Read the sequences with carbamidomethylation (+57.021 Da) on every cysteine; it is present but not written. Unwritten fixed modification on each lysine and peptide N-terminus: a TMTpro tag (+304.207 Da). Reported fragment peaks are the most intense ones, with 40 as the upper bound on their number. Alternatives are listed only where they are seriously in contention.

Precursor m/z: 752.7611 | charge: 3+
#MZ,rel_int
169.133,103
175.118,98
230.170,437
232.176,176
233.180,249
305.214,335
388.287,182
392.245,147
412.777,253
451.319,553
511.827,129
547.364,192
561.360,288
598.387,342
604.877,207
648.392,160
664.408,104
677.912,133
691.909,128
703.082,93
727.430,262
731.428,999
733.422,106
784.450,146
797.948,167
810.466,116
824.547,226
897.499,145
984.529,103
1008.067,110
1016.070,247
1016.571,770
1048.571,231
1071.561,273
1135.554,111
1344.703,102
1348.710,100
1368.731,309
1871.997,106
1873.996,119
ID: SKPTVSSSM[+15.9949]EFK
Estimated probability: 0.99
Molecular formula: C81[13C]21H169N17[15N]6O30S; Explained intensity: 56%; Bonds covered: 10 of 11; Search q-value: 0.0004; Protein match: Apolipoprotein B-100 (APOB, P04114); Protein's organism: Homo sapiens; Neutral mass: 2255.261 Da
What each peak is: 451.319: y1; 598.387: y2; 727.430: y3; 1135.554: y7; 392.245: b1; 824.547: b2; 412.777: b2 2+; 511.827: b4 2+; 561.360: b5 2+; 604.877: b6 2+; 648.392: b7 2+; 691.909: b8 2+; 810.466: y4-CH4SO; 897.499: y5-CH4SO; 984.529: y6-CH4SO; 1071.561: y7-CH4SO; 1368.731: y10-CH4SO; 731.428: precursor-CH4SO 3+; 305.214: whole tag

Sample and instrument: The sample was sourced from Homo sapiens. Proteolytic enzyme: trypsin. Fragmentation by HCD; spectra measured on Orbitrap Exploris 480.